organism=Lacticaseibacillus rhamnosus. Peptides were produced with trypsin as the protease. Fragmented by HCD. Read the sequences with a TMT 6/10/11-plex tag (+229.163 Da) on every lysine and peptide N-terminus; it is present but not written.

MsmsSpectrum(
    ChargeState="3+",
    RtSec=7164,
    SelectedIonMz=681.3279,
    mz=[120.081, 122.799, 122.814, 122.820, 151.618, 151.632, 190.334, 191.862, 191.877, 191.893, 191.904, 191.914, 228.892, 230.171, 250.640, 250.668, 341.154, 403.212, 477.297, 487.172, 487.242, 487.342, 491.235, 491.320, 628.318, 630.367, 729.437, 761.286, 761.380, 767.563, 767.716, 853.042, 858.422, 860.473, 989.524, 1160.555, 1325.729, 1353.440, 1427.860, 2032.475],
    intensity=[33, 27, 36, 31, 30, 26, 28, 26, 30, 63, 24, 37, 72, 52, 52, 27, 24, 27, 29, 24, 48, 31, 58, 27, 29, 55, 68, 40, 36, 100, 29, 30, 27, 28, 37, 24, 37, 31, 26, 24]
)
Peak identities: 628.318 (y6) | 630.367 (b4) | 729.437 (b5) | 860.473 (b6) | 989.524 (b7) | 858.422 (y8-CH4SO) | 120.081 (immonium F) | 230.171 (tag ion)
First choice: EGLTVMEMFM(ox)STHGAR
ID confidence: favoured
Competing matches: EGLTVMEM(ox)FMSTHGAR (outside chance)
Protein match: DNA-directed RNA polymerase subunit beta' (rpoC, A0A508ZAW6) | Location: 769-784 | Measured neutral mass: 2040.962 Da